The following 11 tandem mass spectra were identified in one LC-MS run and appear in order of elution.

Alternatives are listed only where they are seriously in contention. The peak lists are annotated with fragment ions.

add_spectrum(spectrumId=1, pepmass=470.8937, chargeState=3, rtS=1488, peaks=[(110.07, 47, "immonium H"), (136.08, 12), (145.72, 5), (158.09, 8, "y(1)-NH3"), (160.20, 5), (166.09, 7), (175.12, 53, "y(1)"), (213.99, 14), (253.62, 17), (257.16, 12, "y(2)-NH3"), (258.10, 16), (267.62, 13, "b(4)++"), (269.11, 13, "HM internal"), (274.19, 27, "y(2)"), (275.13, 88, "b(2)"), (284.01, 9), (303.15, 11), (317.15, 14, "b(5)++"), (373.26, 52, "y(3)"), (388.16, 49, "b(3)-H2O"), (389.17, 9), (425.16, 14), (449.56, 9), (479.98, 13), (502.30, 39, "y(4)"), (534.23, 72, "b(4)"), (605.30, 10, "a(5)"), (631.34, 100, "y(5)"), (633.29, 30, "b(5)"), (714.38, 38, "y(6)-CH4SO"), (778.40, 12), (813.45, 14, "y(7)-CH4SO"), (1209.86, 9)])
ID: HHMQVM[Oxidation]EEVVR
Estimated confidence: 99%
Molecular formula: C58H95N19O18S2
Calculated mass: 1409.6544 Da
Source protein: Beta-glucuronidase (GUSB, P08236)
Residues whose order the peaks leave open: M3-Q4

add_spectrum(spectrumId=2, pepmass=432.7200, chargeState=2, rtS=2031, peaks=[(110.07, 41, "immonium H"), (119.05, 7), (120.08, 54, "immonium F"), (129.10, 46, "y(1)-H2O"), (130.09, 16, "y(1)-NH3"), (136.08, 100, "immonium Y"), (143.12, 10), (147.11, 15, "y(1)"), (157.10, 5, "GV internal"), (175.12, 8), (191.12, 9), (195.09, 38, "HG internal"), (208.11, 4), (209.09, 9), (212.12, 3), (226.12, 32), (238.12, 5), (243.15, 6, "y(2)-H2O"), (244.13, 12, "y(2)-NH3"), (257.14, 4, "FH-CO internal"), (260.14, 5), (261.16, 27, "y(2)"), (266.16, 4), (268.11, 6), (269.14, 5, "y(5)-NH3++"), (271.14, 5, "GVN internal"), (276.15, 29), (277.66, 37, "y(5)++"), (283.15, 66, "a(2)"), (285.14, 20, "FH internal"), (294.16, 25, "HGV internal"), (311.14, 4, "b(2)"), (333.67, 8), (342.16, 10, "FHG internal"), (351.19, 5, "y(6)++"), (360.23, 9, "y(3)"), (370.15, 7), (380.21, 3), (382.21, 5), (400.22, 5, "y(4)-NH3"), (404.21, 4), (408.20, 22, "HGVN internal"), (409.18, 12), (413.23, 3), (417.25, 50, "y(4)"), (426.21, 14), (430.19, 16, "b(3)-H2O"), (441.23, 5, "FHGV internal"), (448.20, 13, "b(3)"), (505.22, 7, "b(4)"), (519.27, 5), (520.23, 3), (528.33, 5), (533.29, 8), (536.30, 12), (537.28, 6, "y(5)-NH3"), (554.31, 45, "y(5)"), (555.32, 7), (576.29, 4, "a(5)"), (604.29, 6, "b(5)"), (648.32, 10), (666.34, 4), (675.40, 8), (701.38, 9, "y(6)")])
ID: YFHGVNK
Estimated confidence: 90%
Molecular formula: C41H57N11O10
Calculated mass: 863.4290 Da
Source protein: Beta-glucuronidase (GUSB, P08236)
Residues whose order the peaks leave open: none

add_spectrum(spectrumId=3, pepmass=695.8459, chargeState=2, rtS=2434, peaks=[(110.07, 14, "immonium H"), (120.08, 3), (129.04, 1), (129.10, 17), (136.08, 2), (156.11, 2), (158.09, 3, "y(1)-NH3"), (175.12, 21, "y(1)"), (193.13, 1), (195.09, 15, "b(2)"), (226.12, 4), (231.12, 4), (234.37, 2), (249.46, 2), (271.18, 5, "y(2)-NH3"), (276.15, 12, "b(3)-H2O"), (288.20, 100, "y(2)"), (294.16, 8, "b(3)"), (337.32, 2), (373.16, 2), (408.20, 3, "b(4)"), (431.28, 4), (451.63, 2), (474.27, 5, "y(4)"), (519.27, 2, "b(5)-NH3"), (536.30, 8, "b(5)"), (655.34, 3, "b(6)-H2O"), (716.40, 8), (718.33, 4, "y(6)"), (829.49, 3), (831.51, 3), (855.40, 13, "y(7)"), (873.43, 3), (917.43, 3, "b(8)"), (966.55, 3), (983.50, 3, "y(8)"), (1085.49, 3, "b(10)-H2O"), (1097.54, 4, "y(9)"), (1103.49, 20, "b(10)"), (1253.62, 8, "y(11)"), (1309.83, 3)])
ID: HGVNKHEDADIR
Estimated confidence: 99%
Molecular formula: C57H91N21O20
Calculated mass: 1389.6749 Da
Source protein: Beta-glucuronidase (GUSB, P08236)
Residues whose order the peaks leave open: E7-D8, A9-D10

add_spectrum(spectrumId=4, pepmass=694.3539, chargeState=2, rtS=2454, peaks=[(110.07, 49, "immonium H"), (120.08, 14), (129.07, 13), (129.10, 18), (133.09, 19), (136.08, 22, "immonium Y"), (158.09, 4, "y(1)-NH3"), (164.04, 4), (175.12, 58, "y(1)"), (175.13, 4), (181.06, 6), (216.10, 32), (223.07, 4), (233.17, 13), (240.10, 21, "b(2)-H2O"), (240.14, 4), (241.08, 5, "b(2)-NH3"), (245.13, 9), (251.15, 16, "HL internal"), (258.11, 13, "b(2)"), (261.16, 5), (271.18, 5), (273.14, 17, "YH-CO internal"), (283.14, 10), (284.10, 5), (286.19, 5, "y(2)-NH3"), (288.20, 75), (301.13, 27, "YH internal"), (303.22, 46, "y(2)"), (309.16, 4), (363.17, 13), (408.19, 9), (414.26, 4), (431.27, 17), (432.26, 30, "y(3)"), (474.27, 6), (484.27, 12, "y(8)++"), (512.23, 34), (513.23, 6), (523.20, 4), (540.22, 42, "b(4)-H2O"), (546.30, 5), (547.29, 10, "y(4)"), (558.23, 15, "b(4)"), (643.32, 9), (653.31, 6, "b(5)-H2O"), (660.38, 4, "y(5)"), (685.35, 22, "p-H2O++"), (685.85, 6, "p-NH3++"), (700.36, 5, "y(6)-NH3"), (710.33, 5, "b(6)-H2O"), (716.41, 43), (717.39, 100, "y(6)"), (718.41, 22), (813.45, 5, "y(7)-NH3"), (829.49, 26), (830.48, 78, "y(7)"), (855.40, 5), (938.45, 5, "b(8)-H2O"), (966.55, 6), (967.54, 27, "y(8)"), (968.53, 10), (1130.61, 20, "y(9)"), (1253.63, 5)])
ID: EQYHLGLDQ[Deamidated]KR
Estimated confidence: 99%
Molecular formula: C60H94N18O20
Calculated mass: 1386.6892 Da
Source protein: Beta-glucuronidase (GUSB, P08236)
Residues whose order the peaks leave open: E1-Q2

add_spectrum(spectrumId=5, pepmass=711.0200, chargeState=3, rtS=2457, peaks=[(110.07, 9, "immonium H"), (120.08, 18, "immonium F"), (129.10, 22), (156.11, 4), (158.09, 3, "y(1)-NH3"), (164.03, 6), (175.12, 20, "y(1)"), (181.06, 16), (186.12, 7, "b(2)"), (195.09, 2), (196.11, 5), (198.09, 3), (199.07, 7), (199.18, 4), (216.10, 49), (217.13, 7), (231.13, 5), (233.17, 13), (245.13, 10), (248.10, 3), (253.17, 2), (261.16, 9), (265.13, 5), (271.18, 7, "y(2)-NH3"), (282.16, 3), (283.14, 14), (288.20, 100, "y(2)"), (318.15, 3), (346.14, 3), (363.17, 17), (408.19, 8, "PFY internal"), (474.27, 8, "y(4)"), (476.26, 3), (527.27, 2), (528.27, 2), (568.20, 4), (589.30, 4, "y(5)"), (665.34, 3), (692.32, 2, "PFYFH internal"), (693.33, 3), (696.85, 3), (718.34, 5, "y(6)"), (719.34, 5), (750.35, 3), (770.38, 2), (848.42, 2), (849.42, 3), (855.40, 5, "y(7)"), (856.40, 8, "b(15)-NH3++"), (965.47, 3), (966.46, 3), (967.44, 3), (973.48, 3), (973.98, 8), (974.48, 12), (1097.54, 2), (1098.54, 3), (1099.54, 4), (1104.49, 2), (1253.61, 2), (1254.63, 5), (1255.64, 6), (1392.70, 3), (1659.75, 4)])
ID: GKPFYFHGVN[Deamidated]KHEDADIR
Estimated confidence: 85%
Alternative assignments: another sequence or form (confidence 15%)
Molecular formula: C97H139N27O28
Calculated mass: 2130.0283 Da
Source protein: Beta-glucuronidase (GUSB, P08236)
Residues whose order the peaks leave open: G1-K2, P3-K11, A15-D16

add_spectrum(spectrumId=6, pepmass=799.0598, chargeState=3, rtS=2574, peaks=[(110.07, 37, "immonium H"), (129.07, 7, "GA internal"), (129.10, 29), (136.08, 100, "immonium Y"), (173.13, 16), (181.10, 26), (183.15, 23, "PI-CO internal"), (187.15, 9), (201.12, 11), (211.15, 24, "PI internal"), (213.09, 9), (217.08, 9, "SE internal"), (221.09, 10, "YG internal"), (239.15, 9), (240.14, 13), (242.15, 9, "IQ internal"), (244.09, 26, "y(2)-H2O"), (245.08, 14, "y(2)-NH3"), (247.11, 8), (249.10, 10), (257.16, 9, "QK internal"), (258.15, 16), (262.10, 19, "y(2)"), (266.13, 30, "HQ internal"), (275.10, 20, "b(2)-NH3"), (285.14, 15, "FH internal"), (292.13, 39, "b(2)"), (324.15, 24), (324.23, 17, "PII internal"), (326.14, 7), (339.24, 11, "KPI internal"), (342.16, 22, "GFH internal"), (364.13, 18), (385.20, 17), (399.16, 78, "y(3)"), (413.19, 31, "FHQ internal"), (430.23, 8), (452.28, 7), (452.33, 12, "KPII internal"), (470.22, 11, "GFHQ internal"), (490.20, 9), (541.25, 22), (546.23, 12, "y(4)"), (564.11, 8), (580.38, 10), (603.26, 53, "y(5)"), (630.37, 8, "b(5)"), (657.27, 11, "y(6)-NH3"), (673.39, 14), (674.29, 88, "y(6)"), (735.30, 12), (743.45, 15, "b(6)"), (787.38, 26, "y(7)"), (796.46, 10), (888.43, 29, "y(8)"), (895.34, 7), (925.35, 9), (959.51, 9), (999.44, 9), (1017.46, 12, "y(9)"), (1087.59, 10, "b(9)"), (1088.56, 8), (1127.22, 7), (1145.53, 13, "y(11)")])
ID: YQKPIIQSEYGAETIAGFHQD
Estimated confidence: 99%
Molecular formula: C108H159N27O35
Calculated mass: 2394.1492 Da
Source protein: Beta-glucuronidase (GUSB, P08236)
Residues whose order the peaks leave open: Y1-Q2, K3-I5, Q7-E9, G11-A12, Q20-D21

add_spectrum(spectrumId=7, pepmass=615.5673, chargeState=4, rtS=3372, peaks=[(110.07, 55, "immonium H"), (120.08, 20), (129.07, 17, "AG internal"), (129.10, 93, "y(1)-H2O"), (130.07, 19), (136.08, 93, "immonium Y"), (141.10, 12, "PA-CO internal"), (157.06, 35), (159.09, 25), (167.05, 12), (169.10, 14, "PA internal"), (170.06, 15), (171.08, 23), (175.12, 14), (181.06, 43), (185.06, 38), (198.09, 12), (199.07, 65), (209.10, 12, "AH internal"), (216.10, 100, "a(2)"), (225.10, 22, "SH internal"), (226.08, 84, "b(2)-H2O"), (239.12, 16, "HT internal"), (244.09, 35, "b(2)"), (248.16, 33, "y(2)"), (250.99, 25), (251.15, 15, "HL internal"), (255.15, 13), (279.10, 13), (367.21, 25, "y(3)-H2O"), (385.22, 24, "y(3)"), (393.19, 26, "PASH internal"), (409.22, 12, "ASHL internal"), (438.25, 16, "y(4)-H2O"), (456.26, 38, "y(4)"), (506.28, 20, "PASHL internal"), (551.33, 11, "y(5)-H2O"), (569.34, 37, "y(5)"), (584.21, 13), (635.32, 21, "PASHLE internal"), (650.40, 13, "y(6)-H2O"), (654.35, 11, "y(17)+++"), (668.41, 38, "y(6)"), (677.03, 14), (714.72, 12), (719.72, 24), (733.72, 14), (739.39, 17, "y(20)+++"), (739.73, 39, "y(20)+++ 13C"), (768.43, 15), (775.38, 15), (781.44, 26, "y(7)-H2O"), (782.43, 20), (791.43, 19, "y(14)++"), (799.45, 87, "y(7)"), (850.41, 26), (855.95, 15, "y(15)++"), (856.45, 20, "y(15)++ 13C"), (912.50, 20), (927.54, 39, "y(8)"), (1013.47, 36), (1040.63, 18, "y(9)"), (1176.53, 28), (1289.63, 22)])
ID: NEPASHLESAGYYLKMVIAHTK
Estimated confidence: 99%
Molecular formula: C110H171N29O33S
Calculated mass: 2458.2315 Da
Source protein: Beta-glucuronidase (GUSB, P08236)
Residues whose order the peaks leave open: N1-E2, P3-S5, H6-L7, S9-Y13, T21-K22

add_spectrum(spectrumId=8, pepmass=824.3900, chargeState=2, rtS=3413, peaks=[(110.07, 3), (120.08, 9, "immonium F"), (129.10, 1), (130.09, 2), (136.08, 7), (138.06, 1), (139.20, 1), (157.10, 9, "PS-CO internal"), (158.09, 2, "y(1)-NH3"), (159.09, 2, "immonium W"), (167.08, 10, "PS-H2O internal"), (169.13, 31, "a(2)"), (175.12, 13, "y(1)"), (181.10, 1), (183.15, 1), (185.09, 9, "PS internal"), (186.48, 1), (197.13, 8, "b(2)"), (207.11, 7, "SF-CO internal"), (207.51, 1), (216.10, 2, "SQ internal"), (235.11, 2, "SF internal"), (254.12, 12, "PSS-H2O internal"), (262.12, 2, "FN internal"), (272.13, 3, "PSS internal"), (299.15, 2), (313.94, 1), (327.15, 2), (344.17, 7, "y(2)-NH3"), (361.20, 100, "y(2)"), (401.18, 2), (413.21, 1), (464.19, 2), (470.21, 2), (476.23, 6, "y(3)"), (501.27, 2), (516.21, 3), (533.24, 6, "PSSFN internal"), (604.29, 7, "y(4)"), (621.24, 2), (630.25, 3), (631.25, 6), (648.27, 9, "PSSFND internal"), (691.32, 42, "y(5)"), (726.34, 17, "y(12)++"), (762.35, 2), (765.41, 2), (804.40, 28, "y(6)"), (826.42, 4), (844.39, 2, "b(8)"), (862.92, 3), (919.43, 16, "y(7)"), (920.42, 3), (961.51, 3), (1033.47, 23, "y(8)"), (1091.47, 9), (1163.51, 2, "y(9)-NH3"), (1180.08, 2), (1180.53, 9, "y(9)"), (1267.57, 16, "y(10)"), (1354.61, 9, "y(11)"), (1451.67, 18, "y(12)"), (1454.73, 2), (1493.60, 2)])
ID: PVPSSFNDISQDWR
Estimated confidence: 90%
Molecular formula: C73H106N20O24
Calculated mass: 1646.7689 Da
Source protein: Beta-glucuronidase (GUSB, P08236)
Residues whose order the peaks leave open: P1-V2

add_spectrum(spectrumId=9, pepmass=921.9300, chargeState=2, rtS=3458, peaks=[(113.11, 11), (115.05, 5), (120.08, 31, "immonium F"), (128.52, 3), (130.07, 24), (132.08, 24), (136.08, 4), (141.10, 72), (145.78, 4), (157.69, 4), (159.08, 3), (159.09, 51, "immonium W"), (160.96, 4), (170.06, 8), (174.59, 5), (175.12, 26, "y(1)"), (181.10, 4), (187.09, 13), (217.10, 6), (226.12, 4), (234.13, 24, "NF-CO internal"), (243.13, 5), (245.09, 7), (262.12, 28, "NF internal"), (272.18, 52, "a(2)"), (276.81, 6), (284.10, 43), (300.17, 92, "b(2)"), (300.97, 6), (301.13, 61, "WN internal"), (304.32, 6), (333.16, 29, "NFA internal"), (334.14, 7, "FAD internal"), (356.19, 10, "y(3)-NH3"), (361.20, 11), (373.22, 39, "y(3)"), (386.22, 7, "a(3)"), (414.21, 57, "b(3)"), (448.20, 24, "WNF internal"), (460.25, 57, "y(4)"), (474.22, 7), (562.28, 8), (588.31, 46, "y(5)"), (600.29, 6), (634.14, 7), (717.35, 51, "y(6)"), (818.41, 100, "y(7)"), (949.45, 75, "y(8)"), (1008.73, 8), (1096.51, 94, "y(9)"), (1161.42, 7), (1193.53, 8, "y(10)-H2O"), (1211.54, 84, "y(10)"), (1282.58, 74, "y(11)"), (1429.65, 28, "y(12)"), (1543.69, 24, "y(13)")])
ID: IWNFADFMTEQSPTR
Estimated confidence: 99%
Molecular formula: C83H119N21O25S
Calculated mass: 1841.8407 Da
Source protein: Beta-glucuronidase (GUSB, P08236)
Residues whose order the peaks leave open: I1-W2, P13-T14

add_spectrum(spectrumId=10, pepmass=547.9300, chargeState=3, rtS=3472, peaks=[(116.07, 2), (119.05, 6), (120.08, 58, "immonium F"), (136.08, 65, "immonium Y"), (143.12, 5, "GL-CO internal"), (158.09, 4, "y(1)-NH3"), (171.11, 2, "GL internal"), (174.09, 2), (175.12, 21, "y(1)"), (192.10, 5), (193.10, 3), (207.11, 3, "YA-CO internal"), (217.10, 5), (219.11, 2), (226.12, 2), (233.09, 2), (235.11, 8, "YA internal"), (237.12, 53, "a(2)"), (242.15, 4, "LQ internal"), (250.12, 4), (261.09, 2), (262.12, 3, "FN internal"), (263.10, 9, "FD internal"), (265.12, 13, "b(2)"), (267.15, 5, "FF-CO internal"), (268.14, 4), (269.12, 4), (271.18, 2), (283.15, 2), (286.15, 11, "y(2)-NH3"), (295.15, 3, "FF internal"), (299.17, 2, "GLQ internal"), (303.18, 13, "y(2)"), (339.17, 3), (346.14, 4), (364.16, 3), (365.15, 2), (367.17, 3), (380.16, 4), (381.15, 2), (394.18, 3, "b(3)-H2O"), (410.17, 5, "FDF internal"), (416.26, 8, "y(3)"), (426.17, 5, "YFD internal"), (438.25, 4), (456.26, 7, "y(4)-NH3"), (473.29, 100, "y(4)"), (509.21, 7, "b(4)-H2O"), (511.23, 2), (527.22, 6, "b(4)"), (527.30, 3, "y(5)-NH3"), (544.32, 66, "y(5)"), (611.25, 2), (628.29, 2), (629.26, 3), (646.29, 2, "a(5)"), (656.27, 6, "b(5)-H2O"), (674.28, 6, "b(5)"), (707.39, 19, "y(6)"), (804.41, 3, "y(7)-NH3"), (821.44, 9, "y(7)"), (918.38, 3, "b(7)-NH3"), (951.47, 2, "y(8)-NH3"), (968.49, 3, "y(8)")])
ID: TYFDFFNYAGLQR
Estimated confidence: 99%
Molecular formula: C79H104N18O21
Calculated mass: 1640.7623 Da
Source protein: Beta-glucuronidase (GUSB, P08236)
Residues whose order the peaks leave open: T1-Y2, F3-D4

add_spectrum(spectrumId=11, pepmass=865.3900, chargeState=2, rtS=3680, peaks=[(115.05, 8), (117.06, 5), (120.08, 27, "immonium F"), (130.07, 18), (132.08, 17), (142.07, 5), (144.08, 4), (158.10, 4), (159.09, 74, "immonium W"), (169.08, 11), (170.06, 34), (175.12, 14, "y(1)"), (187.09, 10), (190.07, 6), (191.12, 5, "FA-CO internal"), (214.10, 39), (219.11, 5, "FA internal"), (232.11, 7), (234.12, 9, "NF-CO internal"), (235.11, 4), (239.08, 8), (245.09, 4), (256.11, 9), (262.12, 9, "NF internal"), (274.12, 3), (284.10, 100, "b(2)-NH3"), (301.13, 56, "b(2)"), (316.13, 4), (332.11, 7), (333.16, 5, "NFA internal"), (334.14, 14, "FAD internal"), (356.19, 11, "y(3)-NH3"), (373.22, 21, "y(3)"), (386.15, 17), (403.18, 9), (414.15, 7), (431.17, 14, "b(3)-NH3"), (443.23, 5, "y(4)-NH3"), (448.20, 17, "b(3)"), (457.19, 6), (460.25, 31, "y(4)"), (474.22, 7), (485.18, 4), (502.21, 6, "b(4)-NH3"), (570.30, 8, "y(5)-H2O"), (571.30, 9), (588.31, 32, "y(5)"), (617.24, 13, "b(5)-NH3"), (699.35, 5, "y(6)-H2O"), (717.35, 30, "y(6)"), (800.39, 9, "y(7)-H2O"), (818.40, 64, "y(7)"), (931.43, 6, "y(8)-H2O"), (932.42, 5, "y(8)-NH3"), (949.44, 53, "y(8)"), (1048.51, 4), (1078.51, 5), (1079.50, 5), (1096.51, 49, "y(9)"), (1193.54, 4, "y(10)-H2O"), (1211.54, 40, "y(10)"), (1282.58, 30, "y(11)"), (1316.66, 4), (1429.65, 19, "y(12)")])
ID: WNFADFMTEQSPTR
Estimated confidence: 99%
Molecular formula: C77H108N20O24S
Calculated mass: 1728.7566 Da
Source protein: Beta-glucuronidase (GUSB, P08236)
Residues whose order the peaks leave open: W1-N2, P12-T13

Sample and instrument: Organism of origin: Homo sapiens. The data were collected using HCD fragmentation.